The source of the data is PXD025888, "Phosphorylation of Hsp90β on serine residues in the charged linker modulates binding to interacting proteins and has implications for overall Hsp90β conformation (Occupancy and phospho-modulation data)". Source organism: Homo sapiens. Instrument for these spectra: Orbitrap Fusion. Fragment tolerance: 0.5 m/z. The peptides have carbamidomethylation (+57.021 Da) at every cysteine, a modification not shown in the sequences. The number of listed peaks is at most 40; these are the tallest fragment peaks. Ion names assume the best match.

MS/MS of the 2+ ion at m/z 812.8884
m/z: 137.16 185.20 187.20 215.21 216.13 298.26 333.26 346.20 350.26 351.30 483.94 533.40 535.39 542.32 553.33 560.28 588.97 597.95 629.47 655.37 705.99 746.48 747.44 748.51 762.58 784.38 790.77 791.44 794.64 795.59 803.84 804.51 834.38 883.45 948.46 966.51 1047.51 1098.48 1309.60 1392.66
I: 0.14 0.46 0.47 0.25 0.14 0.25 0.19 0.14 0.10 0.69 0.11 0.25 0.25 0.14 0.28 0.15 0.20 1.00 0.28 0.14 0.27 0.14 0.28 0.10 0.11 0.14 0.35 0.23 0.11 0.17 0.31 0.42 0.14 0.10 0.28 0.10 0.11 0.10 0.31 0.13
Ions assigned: 185.20 y1 +R(+10); 351.30 y2 +R(+10); 553.33 y4 +SD; 966.51 y8; 483.94 y8²⁺; 533.40 y9²⁺ +V; 597.95 y10²⁺ +E; 1309.60 y11 +D; 655.37 y11²⁺; 705.99 y12²⁺ +T; 762.58 y13²⁺ +L; 215.21 b2 +TL; 560.28 b5 +TDE; 333.26 y2-H2O; 535.39 y4-H2O; 747.44 y6-H2O; 834.38 y7-H2O; 948.46 y8-H2O; 1047.51 y9-H2O; 588.97 y10-H2O²⁺; 1392.66 y12-H2O; 298.26 b3-H2O; 542.32 b5-H2O; 187.20 a2; 803.84 precursor-H2O²⁺; 748.51 y6-H2O iso1
Possible sequences:
* TLTDEVNSPDSDR(+10)R(+10)	99%
From protein: SWI/SNF complex subunit SMARCC2 (SMARCC2, Q8TAQ2); Taxon: Homo sapiens; Precursor neutral mass: 1623.762 Da